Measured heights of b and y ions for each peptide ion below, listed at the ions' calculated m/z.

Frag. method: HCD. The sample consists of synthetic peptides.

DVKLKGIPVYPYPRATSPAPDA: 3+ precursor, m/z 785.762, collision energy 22
215.103;0.02 b(2)
302.135;0.62 y(3)
373.172;0.02 y(4)
470.225;0.04 y(5)
475.805;0.03 b(9)++
491.751;0.02 y(10)++
557.257;0.02 y(6)
557.337;0.16 b(10)++
605.863;0.03 b(11)++
621.809;0.19 y(12)++
687.395;0.07 b(12)++
703.341;0.08 y(13)++
754.482;0.03 b(7)
943.530;0.12 b(17)++
950.603;0.03 b(9)
982.495;0.07 y(10)
1027.575;1.00 b(19)++
1113.667;0.07 b(10)
1242.611;0.10 y(12)

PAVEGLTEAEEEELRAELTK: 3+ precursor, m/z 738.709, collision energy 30
147.113;0.13 y(1)
169.097;1.00 b(2)
248.160;0.16 y(2)
268.166;0.42 b(3)
361.245;0.10 y(3)
397.208;0.22 b(4)
415.758;0.02 y(7)++
454.230;0.07 b(5)
480.280;0.02 y(8)++
490.287;0.02 y(4)
544.801;0.03 y(9)++
561.324;0.04 y(5)
567.314;0.08 b(6)
609.322;0.04 y(10)++
668.361;0.02 b(7)
673.844;0.03 y(11)++
709.362;0.09 y(12)++
717.425;0.05 y(6)
773.883;0.12 y(13)++
797.404;0.02 b(8)
824.407;0.35 y(14)++
827.402;0.01 b(15)++
830.509;0.04 y(7)
862.921;0.01 b(16)++
868.441;0.02 b(9)
880.949;0.12 y(15)++
909.460;0.62 y(16)++
927.442;0.04 b(17)++
959.552;0.05 y(8)
973.981;0.59 y(17)++
983.984;0.03 b(18)++
997.484;0.01 b(10)
1023.516;0.52 y(18)++
1034.508;0.02 b(19)++
1059.034;0.27 y(19)++
1088.595;0.06 y(9)
1217.637;0.06 y(10)
1346.680;0.07 y(11)
1417.717;0.08 y(12)
1546.760;0.03 y(13)
1647.807;0.03 y(14)

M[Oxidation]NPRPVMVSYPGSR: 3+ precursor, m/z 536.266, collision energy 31
175.119;0.22 y(1)
208.616;0.23 y(4)++
262.086;0.13 b(2)
290.148;0.09 y(5)++
319.172;0.09 y(3)
356.184;0.15 b(6)++
416.225;1.00 y(4)
421.704;0.10 b(7)++
471.238;0.05 b(8)++
579.289;0.27 y(5)
596.286;0.03 b(10)++
666.321;0.78 y(6)
673.356;0.73 y(12)++
711.361;0.28 b(6)
730.377;0.11 y(13)++
765.389;0.26 y(7)
842.401;0.44 b(7)
896.429;0.08 y(8)
941.470;0.09 b(8)
1028.502;0.14 b(9)
1092.551;0.03 y(10)

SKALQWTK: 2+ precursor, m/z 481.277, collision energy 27
147.113;0.09 y(1)
216.134;0.31 b(2)
248.160;0.06 y(2)
287.171;0.07 b(3)
357.700;0.01 b(6)++
400.255;0.04 b(4)
434.240;0.12 y(3)
437.761;0.15 y(7)++
528.314;0.02 b(5)
562.298;0.11 y(4)
675.382;0.23 y(5)
714.393;0.02 b(6)
746.420;1.00 y(6)
815.441;0.04 b(7)
874.515;0.01 y(7)

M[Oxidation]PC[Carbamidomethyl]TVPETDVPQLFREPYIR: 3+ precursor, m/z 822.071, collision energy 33
175.119;0.08 y(1)
245.095;0.04 b(2)
405.126;0.05 b(3)
506.174;0.03 b(4)
548.319;0.07 y(4)
605.242;0.03 b(5)
659.867;0.06 y(10)++
709.401;0.39 y(11)++
817.438;0.09 y(13)++
881.960;0.05 y(14)++
930.486;1.00 y(15)++
980.020;0.11 y(16)++
980.531;0.19 y(7)
1030.544;0.13 y(17)++
1110.560;0.10 y(18)++
1159.086;0.03 y(19)++

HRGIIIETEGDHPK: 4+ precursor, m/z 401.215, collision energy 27
147.113;0.03 y(1)
147.587;0.02 b(2)++
176.098;0.02 b(3)++
191.116;0.07 y(3)++
232.640;0.13 b(4)++
244.166;0.48 y(2)
277.140;0.20 y(5)++
289.182;0.67 b(5)++
294.167;0.02 b(2)
345.724;0.81 b(6)++
381.224;0.18 y(3)
410.245;0.93 b(7)++
460.769;0.32 b(8)++
464.273;0.33 b(4)
496.251;0.09 y(4)
525.291;0.02 b(9)++
553.273;1.00 y(5)
577.357;0.90 b(5)
611.315;0.08 b(11)++
679.844;0.02 b(12)++
682.315;0.31 y(6)
690.441;0.27 b(6)
783.363;0.13 y(7)
819.484;0.18 b(7)
912.406;0.03 y(8)

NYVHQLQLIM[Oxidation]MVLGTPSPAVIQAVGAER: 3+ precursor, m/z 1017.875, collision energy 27
175.119;0.03 y(1)
432.220;0.08 y(4)
531.289;0.05 y(5)
555.309;0.11 b(9)++
555.817;0.18 y(11)++
602.326;0.05 y(6)
628.826;0.60 b(10)++
647.859;0.26 y(13)++
694.347;0.24 b(11)++
698.383;0.11 y(14)++
730.384;0.16 y(7)
743.881;0.22 b(12)++
755.383;0.07 b(6)
800.423;0.05 b(13)++
828.934;0.07 b(14)++
843.468;0.14 y(8)
879.458;0.05 b(15)++
883.442;0.10 b(7)
942.537;0.05 y(9)
996.526;0.18 b(8)
1109.610;0.16 b(9)
1110.627;0.24 y(11)
1197.659;0.09 y(12)
1256.646;0.08 b(10)
1294.711;1.00 y(13)
1387.686;0.04 b(11)
1395.759;0.09 y(14)
1452.781;0.28 y(15)
1486.755;0.08 b(12)
1565.865;0.11 y(16)
1599.839;0.05 b(13)
1757.908;0.04 b(15)

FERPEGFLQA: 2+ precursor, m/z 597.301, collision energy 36
218.114;0.10 y(2)
277.118;0.04 b(2)
331.198;0.01 y(3)
358.672;0.02 b(6)++
432.206;0.07 b(7)++
433.219;0.16 b(3)
488.748;0.01 b(8)++
530.272;0.01 b(4)
659.315;0.11 b(5)
716.336;0.31 b(6)
863.405;1.00 b(7)
917.484;0.03 y(8)
976.489;0.33 b(8)

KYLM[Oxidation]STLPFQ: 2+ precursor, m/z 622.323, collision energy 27
147.076;0.58 y(1)
294.145;0.18 y(2)
370.686;0.01 b(6)++
391.198;0.93 y(3)
405.250;0.02 b(3)
427.228;0.02 b(7)++
475.754;0.07 b(8)++
504.282;0.06 y(4)
552.285;0.03 b(4)
639.317;0.02 b(5)
692.361;0.01 y(6)
740.365;0.07 b(6)
853.449;1.00 b(7)
950.502;0.07 b(8)
1097.570;0.45 b(9)